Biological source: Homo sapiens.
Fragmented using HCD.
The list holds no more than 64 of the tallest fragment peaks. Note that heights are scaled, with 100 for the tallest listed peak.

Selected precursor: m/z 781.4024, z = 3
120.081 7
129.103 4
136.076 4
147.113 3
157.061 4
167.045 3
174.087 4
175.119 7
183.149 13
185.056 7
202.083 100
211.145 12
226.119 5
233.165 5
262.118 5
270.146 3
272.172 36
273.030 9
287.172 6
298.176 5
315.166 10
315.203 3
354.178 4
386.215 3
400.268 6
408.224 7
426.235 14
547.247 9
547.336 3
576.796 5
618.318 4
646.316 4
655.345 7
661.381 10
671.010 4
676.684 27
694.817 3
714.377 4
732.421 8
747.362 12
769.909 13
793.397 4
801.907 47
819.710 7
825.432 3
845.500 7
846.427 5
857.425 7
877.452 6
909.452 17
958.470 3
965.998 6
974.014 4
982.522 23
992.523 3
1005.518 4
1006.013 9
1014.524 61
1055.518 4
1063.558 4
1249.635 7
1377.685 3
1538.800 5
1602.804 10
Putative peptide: SNIPLSQPQQGEAM[Oxidation]LANFKPR
Estimated probability: 99%
PTMs: oxidation on M14
Formula: C101H164N30O32S
Error: +0.2 ppm
Bond coverage: 14 of 20
Protein: Gigaxonin (GAN, Q9H2C0)
Location: 249-269
Taxon: Homo sapiens
Residues whose order the peaks leave open: S1-N2, S6-Q7, P8-Q9, G11-M14
Ions assigned:
imm F	120.081
a2	174.087
y1	175.119
internal IP-28	183.149
b2-17	185.056
b2	202.083
internal IP	211.145
internal QP	226.119
internal NF	262.118
y2	272.172
a3	287.172
internal PLS	298.176
b3	315.166
internal QPQ	354.178
y3	400.268
internal PLSQ	426.235
y4	547.336
y5	661.381
y18^3	676.684
y19^3	714.377
y6	732.421
y14-64^2	769.909
y14-17^2	793.397
y14^2	801.907
y7	845.500
y15-17^2	857.425
y16-64^2	877.452
y16^2	909.452
y17^2	965.998
y18-64^2	982.522
y18-18^2	1005.518
y18-17^2	1006.013
y18^2	1014.524
y11	1249.635
y12	1377.685
y14-64	1538.800
y14	1602.804